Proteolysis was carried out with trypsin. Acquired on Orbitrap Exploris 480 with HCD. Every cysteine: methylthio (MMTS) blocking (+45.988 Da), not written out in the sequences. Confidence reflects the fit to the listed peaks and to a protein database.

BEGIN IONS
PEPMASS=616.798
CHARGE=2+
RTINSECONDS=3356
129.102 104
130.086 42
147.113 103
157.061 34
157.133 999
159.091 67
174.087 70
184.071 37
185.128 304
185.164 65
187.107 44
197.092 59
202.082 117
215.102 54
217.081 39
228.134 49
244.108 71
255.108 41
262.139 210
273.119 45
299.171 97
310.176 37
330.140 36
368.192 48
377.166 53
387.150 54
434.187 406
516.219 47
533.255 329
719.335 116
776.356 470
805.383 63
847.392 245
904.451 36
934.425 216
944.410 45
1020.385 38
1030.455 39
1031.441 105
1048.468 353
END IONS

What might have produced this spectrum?
- AINSAGWVGDDK, probability 0.99

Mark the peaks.
y1-H2O = 129.102, y1-NH3 = 130.086, y1 = 147.113, a2 = 157.133, imm W = 159.091, internal-NS-CO = 174.087, internal-NS-H2O = 184.071, b2 = 185.128, internal-NS = 202.082, internal-IN = 228.134, internal-GW = 244.108, internal-NSA-H2O = 255.108, y2 = 262.139, internal-NSA = 273.119, b3 = 299.171, internal-NSAG = 330.140, b4-H2O = 368.192, y3 = 377.166, internal-VGDD = 387.150, y4 = 434.187, y10-NH3(2+) = 516.219, y5 = 533.255, y6 = 719.335, y7 = 776.356, y8 = 847.392, y9 = 934.425, y10-H2O = 1030.455, y10-NH3 = 1031.441, y10 = 1048.468

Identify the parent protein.
S-acyltransferase (AXG93_115s1640, A0A176W6X7), residues 316 to 327 (other genes whose proteins hold it: 1).

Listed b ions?
b2 and b3.

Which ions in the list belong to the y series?
y1, y2, y3, y4, y5, y6, y7, y8, y9 and y10.